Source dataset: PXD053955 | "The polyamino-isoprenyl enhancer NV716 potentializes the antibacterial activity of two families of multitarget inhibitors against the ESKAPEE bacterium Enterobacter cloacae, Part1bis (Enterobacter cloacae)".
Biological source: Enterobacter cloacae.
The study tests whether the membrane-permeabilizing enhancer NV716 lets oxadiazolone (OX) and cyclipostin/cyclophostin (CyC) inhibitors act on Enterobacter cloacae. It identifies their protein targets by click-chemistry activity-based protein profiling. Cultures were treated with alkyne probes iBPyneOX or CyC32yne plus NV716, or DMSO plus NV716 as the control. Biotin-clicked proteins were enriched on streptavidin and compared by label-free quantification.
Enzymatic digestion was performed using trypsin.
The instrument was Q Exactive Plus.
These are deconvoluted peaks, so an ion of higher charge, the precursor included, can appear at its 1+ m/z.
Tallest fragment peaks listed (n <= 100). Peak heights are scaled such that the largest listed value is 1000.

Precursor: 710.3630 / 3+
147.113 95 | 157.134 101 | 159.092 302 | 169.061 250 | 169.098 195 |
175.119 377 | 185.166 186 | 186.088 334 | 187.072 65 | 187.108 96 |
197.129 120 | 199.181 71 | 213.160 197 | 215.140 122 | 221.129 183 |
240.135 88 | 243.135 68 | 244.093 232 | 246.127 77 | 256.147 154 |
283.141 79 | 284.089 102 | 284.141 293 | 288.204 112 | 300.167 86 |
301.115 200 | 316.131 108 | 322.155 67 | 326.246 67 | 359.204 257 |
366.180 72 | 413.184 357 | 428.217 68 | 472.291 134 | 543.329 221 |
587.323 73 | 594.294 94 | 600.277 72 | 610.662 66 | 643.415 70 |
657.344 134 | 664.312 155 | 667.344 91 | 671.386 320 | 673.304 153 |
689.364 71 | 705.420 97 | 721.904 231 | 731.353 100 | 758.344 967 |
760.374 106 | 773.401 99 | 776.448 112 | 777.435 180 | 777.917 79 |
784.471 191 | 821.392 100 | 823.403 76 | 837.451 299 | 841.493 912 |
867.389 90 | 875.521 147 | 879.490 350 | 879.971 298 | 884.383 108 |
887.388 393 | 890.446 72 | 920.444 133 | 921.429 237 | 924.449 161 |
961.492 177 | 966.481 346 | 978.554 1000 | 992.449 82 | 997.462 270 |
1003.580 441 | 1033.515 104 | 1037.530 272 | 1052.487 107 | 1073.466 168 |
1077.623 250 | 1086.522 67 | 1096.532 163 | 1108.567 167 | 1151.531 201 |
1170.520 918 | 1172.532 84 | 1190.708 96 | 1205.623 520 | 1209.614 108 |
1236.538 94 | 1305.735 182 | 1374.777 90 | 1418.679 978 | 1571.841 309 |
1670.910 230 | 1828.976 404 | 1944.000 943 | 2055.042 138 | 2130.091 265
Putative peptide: GQDASVEHDIVHGLQALPSR, 99%
Elemental formula: C90H145N29O31 | Calculated monoisotopic mass: 2128.0661 Da | Mass error: +0.5 ppm | Matched intensity: 35% | Backbone bonds with an ion: 16 of 19 | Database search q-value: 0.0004 | Measured neutral mass: 2128.067 Da
Explained peaks: b2-NH3 (169.061), y1 (175.119), b2 (186.088), b3-NH3 (284.089), b3 (301.115), y3 (359.204), int(VEH) (366.180), y4 (472.291), y5 (543.329), b13-H2O++ (664.312), y6 (671.386), y13++ (721.904), y14-NH3++ (777.917), y7 (784.471), y8 (841.493), y9 (978.554), y10 (1077.623), b11 (1151.531), y11 (1190.708), y12 (1305.735), y14 (1571.841), y15 (1670.910), y17 (1828.976), y18 (1944.000), y19-NH3 (2055.042)